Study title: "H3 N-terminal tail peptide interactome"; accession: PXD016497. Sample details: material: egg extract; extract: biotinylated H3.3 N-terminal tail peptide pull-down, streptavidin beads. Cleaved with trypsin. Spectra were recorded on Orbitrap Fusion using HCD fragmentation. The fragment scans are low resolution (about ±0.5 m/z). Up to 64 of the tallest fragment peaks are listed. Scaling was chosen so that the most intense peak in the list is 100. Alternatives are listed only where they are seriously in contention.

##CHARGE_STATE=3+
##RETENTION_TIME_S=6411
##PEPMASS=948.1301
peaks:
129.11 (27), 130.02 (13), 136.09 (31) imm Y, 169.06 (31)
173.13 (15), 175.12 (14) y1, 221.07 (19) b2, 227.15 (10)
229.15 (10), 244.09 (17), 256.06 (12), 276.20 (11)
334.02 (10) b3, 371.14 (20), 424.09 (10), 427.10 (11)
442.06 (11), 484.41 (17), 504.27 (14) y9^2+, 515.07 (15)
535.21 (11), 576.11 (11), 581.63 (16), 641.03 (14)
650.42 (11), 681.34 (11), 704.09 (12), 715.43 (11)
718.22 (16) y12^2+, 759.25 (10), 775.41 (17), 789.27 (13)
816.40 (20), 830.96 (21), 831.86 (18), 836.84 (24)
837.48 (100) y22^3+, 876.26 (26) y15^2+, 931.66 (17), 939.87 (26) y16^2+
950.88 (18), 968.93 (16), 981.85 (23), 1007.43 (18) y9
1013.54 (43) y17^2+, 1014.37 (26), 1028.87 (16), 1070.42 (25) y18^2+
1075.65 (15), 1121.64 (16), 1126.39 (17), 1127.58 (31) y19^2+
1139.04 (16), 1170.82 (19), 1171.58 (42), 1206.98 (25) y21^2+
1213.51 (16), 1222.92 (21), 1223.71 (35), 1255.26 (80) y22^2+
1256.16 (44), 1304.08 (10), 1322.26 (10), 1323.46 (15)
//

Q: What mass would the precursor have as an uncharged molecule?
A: By the relation M = (m/z − 1.00728) × 3, M is 2841.368 Da.

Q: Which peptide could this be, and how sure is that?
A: YGIPASDLFQTVDLWEGKDM[+15.9949]ASVQR - 0.99

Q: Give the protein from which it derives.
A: Transgelin (tagln2.L, A0A1L8FCQ5), residues 101 to 125 (not unique: other genes encoding it, 1).